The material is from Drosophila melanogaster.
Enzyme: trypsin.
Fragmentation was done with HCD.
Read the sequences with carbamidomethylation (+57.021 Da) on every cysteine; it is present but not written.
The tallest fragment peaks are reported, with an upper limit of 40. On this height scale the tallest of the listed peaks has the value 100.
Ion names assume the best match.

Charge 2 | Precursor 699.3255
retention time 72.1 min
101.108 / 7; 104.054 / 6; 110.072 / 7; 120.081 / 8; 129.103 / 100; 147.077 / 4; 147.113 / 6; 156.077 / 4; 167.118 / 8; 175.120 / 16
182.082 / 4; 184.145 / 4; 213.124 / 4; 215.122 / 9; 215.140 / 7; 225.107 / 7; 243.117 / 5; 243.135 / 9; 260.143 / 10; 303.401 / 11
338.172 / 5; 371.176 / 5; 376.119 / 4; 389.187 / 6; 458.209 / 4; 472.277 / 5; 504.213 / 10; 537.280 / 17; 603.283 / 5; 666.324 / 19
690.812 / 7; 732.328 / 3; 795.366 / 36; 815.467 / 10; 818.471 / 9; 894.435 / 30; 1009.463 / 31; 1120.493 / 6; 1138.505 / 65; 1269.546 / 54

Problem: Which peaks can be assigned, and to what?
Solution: 101.108 [a1], 104.054 [Imm-M], 120.081 [Imm-F], 175.120 [y1], 243.117 [b2-NH3], 260.143 [b2], 371.176 [b3-H2O], 376.119 [int MED], 389.187 [b3], 504.213 [b4], 537.280 [y4], 603.283 [b5], 666.324 [y5], 690.812 [precursor-NH3++], 732.328 [b6], 795.366 [y6], 894.435 [y7], 1009.463 [y8], 1120.493 [y9-H2O], 1138.505 [y9], 1269.546 [y10]

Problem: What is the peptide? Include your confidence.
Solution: KMEDVEESFQR
Posterior probability: 0.99

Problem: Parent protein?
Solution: Pyruvate carboxylase (Pcb, Q0E9E2), residues 211 to 221.

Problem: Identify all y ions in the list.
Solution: y1, y4, y5, y6, y7, y8, y9 and y10.